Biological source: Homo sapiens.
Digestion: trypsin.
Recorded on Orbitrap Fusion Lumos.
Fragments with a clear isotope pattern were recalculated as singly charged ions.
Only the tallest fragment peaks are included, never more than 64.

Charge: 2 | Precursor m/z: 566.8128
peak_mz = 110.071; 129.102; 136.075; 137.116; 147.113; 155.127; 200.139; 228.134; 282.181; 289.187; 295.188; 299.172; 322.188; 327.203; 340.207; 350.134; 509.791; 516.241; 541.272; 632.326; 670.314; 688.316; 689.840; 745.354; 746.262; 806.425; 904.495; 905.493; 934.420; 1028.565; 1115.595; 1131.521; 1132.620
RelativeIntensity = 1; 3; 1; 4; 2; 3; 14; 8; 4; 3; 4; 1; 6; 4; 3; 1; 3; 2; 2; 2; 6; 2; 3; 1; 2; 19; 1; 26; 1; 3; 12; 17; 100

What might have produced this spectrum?
NLVK(+8.01)EEQEK(+8.01) [0.99]

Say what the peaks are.
137.116 = y(1)-H2O, 155.127 = y(1), 200.139 = a(2), 228.134 = b(2), 327.203 = b(3), 509.791 = y(8)++, 541.272 = y(4), 670.314 = y(5), 806.425 = y(6), 905.493 = y(7), 1132.620 = p